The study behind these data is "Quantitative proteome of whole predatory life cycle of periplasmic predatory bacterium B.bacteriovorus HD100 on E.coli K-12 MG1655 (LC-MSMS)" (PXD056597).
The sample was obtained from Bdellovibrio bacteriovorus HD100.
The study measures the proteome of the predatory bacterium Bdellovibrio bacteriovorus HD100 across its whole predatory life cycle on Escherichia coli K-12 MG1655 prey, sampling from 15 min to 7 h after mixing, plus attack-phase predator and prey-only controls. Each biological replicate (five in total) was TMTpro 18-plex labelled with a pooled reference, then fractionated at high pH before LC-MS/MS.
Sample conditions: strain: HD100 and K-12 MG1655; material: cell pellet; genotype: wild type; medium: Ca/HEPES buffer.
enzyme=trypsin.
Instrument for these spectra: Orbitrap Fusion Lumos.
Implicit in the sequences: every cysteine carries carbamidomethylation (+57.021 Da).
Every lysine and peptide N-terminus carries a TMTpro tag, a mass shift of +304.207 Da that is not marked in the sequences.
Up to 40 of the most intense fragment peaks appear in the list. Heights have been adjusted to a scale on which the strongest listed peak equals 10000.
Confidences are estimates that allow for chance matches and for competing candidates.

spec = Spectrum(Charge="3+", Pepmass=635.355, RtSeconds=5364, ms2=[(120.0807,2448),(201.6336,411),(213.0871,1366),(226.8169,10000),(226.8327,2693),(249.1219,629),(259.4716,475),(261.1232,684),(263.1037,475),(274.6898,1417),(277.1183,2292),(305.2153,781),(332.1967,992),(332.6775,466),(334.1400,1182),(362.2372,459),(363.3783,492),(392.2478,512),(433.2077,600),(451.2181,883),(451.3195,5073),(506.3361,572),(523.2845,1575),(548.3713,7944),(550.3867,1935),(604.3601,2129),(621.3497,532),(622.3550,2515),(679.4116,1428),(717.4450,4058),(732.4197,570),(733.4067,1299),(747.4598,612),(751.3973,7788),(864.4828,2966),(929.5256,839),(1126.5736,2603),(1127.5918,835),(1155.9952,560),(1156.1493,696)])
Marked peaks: y1 = 451.3195; y2 = 548.3713; y2++ = 274.6898; y3 = 679.4116; b1 = 392.2478; b2 = 523.2845; b3 = 622.3550; b4 = 751.3973; b5 = 864.4828; b7 = 1126.5736; internal FD = 263.1037; imm(F) = 120.0807; cleaved tag = 305.2153
What it could be:
1) SMVELFDVMPK	0.99
Modified residues: only the fixed ones | Chemical formula: C74[13C]14H144N14[15N]4O23S2 | Monoisotopic mass: 1903.0444 Da | Share of listed intensity explained: 50% | Bond coverage: 9 of 10 | Protein: histidine kinase (torS, Q6MQG9) | Protein positions: 72-82 | Measured neutral mass: 1903.043 Da | Residues the ladder does not order: F6-D7